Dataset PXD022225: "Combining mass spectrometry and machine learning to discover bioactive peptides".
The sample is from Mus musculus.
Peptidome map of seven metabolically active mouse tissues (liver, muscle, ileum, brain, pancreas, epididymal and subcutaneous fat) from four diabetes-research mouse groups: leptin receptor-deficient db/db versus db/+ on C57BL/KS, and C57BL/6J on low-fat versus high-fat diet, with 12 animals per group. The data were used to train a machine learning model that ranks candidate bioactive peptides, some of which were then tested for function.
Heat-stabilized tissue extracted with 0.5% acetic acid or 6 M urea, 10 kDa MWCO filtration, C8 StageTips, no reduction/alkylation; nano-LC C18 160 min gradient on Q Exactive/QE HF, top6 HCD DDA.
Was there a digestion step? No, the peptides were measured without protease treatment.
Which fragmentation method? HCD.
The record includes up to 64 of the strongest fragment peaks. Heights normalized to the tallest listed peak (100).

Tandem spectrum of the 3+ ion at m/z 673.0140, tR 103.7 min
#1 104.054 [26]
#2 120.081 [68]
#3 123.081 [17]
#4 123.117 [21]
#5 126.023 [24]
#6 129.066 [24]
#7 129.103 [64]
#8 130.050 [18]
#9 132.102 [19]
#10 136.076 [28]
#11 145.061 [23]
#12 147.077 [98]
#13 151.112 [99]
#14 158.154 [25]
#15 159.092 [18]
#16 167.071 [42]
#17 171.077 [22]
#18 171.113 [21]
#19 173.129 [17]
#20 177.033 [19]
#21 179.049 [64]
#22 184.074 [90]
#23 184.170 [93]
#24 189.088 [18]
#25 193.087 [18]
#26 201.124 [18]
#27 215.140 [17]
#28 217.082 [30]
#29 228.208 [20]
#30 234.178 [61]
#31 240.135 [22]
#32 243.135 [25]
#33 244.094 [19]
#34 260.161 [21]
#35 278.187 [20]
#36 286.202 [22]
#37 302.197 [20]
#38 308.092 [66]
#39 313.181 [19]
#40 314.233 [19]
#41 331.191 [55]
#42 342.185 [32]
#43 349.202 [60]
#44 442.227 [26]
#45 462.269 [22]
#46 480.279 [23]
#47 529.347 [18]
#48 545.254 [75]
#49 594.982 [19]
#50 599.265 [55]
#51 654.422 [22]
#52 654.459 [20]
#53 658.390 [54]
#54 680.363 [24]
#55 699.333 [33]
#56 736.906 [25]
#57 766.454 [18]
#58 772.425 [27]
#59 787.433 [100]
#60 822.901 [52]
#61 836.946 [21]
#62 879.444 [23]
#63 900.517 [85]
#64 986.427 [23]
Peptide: (pyro)-QKTGTAEMSSILEERILGA
How sure: very high
Molecular formula: C85H145N23O31S
Mass error: +0.2 ppm
Backbone bonds with an ion: 9 of 18
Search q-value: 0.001
Protein match: ATP synthase F(1) complex subunit alpha, mitochondrial (Atp5f1a, Q03265)
Position in protein: 44-62
Protein's organism: Mus musculus
Residues whose order the peaks leave open: Q1-K2, T3-E7, M8-I11, G18-A19
Fragment annotation:
#1 104.054 [26] Imm-M
#2 120.081 [68] unknown
#3 123.081 [17] unknown
#4 123.117 [21] unknown
#5 126.023 [24] unknown
#6 129.066 [24] y2-H2O
#7 129.103 [64] unknown
#8 130.050 [18] unknown
#9 132.102 [19] unknown
#10 136.076 [28] unknown
#11 145.061 [23] unknown
#12 147.077 [98] y2
#13 151.112 [99] unknown
#14 158.154 [25] unknown
#15 159.092 [18] unknown
#16 167.071 [42] unknown
#17 171.077 [22] unknown
#18 171.113 [21] unknown
#19 173.129 [17] unknown
#20 177.033 [19] unknown
#21 179.049 [64] unknown
#22 184.074 [90] unknown
#23 184.170 [93] unknown
#24 189.088 [18] unknown
#25 193.087 [18] unknown
#26 201.124 [18] unknown
#27 215.140 [17] unknown
#28 217.082 [30] unknown
#29 228.208 [20] unknown
#30 234.178 [61] unknown
#31 240.135 [22] b2
#32 243.135 [25] unknown
#33 244.094 [19] unknown
#34 260.161 [21] y3
#35 278.187 [20] unknown
#36 286.202 [22] unknown
#37 302.197 [20] unknown
#38 308.092 [66] unknown
#39 313.181 [19] unknown
#40 314.233 [19] unknown
#41 331.191 [55] unknown
#42 342.185 [32] unknown
#43 349.202 [60] unknown
#44 442.227 [26] unknown
#45 462.269 [22] unknown
#46 480.279 [23] unknown
#47 529.347 [18] y5
#48 545.254 [75] unknown
#49 594.982 [19] unknown
#50 599.265 [55] unknown
#51 654.422 [22] unknown
#52 654.459 [20] unknown
#53 658.390 [54] y6
#54 680.363 [24] unknown
#55 699.333 [33] b7
#56 736.906 [25] unknown
#57 766.454 [18] unknown
#58 772.425 [27] unknown
#59 787.433 [100] y7
#60 822.901 [52] b15 2+
#61 836.946 [21] unknown
#62 879.444 [23] b16 2+
#63 900.517 [85] y8
#64 986.427 [23] b10-H2O